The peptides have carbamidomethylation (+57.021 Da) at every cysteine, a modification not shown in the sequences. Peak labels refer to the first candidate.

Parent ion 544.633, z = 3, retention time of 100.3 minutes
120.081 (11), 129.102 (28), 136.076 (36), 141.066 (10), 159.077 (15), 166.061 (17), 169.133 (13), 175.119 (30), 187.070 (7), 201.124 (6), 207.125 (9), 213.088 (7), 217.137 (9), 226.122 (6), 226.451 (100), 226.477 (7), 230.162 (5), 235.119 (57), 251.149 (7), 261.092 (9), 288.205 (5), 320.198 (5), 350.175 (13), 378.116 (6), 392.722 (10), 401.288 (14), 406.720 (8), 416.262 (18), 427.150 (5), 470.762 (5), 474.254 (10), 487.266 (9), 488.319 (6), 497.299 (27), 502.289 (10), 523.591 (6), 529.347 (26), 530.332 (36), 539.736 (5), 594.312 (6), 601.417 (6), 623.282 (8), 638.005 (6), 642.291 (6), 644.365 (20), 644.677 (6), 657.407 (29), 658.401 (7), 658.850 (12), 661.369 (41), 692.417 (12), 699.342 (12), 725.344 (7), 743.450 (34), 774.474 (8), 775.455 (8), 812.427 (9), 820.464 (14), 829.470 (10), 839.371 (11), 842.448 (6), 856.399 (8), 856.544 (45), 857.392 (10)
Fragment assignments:
175.119  y1+
416.262  y3+
529.347  y4+
657.407  y5+
820.464  y6+
487.266  b4+
699.342  b6+
350.175  b6++
812.427  b7+
406.720  b7++
136.076  imm Y
Best hit: SKRDPDLYQLLQR
Conf.: 99%
Modifications: none; Monoisotopic mass: 1630.8791 Da; Share of listed intensity explained: 21%; Bond coverage: 7 of 12; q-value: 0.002; From protein: Tachykinin-3 (TAC3, Q9UHF0); Residues: 37-49; Protein's organism: Homo sapiens; Measured neutral mass: 1630.877 Da; Residues whose order the peaks leave open: S1-D4, P5-D6, L11-Q12

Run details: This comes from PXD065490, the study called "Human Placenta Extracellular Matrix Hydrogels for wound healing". Derived from Homo sapiens. Experimental condition: material: decellularized placental extracellular matrix. The proteins had been digested by trypsin. For these measurements the instrument was Orbitrap Exploris 480.